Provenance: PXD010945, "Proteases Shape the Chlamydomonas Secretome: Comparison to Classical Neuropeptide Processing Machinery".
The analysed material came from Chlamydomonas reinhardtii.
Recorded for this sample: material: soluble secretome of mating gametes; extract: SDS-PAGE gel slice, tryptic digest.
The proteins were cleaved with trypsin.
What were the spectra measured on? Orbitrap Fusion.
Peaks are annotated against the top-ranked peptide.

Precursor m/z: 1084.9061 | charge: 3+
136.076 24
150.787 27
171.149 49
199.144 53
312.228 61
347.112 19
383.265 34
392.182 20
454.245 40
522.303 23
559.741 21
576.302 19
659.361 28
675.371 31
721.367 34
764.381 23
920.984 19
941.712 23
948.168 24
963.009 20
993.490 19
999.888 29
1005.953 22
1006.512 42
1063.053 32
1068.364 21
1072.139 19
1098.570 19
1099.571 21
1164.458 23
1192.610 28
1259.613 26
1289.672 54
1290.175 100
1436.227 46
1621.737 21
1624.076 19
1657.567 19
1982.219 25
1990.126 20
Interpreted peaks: 522.303 y_4; 659.361 y_5; 764.381 y_13++; 1006.512 y_19++; 1063.053 y_20++; 1098.570 y_21++; 1289.672 y_24++; 199.144 b_2; 312.228 b_3; 383.265 b_4; 675.371 b_6; 171.149 a_2; 454.245 internal PVWA; 136.076 imm. Y; 1290.175 y_24++ isotope
ID: VVLAYEPVWAIGTGVVASPEQAQEVHAYLR, 90%
Calculated mass: 3251.6979 Da
Intensity explained: 51%
Measured neutral mass: 3251.696 Da